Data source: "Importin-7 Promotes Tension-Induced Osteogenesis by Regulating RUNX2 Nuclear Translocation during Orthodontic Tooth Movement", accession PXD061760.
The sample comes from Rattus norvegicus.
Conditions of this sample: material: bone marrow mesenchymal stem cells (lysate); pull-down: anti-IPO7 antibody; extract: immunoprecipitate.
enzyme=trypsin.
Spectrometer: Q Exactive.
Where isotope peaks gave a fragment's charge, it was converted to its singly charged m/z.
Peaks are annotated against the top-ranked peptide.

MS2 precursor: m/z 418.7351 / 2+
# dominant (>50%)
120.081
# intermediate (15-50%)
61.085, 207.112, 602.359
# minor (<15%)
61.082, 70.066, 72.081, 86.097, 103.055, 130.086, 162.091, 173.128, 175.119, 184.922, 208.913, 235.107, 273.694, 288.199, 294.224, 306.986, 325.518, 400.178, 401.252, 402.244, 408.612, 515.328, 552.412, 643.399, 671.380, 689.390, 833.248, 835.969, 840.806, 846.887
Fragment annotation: 175.12 y(1), 288.20 y(2), 402.24 y(3), 515.33 y(4), 602.36 y(5), 689.39 y(6), 235.11 b(2), 671.38 y(6)-H2O, 207.11 a(2), 86.10 L/I immonium, 120.08 F immonium
Candidates, best first:
1. FSSLNLR [high]
Modified residues: none; Calculated monoisotopic mass: 835.4552 Da; Precursor error: +0.5 ppm; Source protein: Vimentin (Vim, P31000); Residues: 418-424; Taxon: Rattus norvegicus; Order not fixed by the main ion series: none